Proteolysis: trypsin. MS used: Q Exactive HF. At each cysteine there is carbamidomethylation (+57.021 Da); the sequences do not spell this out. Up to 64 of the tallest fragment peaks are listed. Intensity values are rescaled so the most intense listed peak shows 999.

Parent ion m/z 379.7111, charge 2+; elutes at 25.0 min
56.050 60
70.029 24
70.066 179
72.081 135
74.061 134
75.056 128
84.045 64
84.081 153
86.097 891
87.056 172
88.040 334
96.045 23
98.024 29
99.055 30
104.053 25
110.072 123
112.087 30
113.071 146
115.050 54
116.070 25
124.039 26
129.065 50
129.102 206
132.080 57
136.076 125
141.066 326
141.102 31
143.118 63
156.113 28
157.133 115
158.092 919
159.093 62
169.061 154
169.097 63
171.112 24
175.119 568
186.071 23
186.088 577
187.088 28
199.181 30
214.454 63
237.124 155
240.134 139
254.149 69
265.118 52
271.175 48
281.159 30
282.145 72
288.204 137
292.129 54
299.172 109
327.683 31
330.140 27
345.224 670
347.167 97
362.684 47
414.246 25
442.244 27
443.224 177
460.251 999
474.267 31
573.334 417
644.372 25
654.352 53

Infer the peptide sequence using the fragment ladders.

The precursor has m/z 379.7111 and charge 2+, which gives a neutral mass of 757.408 Da.

y series, read from the C-terminus, beginning at water plus a proton (19.018):
y1 175.119: +156.101 = R
y2 288.204: +113.085 = L/I
y3 345.224: +57.020 = G
y4 460.251: +115.027 = a mass that would fit D
y5 573.334: +113.083 = L/I
y6 644.372: +71.038 = A
Gap between the last y ion and the whole peptide (MH+): 114.04 = N

b series (read from the N-terminus; start 1.007, a proton):
b2 186.088: +185.081 = possibly A + N, or G + Q
b3 299.172: +113.084 = L/I

Combined: NAL[gap 115.027]GLR. These steps give only the mass of each gap. L = Leu or Ile.

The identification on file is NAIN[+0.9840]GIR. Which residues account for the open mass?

The gap of 115.027 is N[+0.9840], calculated 115.027.
Peptide mass: 757.408 Da (calculated).

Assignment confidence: confident
Fragment ions:
- imm(L/I), 86.10
- a1, 87.06
- imm(R-NH3), 112.09
- int(GI-CO), 143.12
- a2, 158.09
- b2-NH3, 169.06
- int(GI), 171.11
- y1, 175.12
- b2, 186.09
- a3, 271.18
- b3-H2O, 281.16
- b3-NH3, 282.15
- y2, 288.20
- b3, 299.17
- y3, 345.22
- y4-H2O, 442.24
- y4-NH3, 443.22
- y4, 460.25
- y5, 573.33
- y6, 644.37